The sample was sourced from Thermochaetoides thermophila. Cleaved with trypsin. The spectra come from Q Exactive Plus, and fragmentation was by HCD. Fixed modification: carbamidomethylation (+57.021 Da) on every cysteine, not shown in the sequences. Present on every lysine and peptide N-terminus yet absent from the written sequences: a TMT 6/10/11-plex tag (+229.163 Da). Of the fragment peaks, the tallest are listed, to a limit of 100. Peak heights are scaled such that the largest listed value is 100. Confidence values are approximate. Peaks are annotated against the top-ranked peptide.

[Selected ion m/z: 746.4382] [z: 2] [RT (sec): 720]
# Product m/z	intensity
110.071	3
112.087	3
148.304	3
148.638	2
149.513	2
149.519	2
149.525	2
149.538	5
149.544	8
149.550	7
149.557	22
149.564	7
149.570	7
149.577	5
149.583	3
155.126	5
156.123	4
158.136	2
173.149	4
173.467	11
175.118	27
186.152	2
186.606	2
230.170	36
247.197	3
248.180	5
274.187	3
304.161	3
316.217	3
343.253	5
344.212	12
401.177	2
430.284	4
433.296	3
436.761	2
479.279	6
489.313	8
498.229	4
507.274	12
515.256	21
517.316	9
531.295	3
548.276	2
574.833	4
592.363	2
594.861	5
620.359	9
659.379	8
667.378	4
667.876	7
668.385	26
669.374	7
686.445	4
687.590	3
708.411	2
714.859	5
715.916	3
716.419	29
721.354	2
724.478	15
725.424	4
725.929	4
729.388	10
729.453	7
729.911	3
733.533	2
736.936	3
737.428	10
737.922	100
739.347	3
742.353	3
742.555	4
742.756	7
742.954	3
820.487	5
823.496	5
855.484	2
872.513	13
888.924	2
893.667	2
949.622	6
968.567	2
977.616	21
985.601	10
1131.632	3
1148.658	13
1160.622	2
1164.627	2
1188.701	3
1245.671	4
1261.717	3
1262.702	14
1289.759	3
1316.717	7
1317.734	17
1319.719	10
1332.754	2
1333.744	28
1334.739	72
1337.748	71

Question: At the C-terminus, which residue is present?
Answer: R = arginine.

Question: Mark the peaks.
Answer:
- parent-17(2+), 737.922
- intact tag, 230.170
- y1, 175.118
- y4, 515.256
- b4, 977.616
- y7, 1148.658
- y5, 872.513
- b2, 507.274
- b1, 344.212
- parent-18(2+), 737.428
- y6, 985.601
- b3, 620.359
- b4(2+), 489.313
- b7(2+), 659.379
- a4, 949.622
- a2, 479.279
- b6(2+), 594.861
- y7(2+), 574.833
- y4-17, 498.229
- immonium R-17, 112.087
- a1, 316.217
- y7-17, 1131.632
- b6, 1188.701
- y2, 304.161
- y3-17, 401.177
- a3, 592.363
- y5-17, 855.484
- y5(2+), 436.761
- y6-17, 968.567

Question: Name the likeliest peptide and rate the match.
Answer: NYLKPNER, confident

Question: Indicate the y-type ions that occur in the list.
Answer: y1, y2, y4, y5, y6 and y7.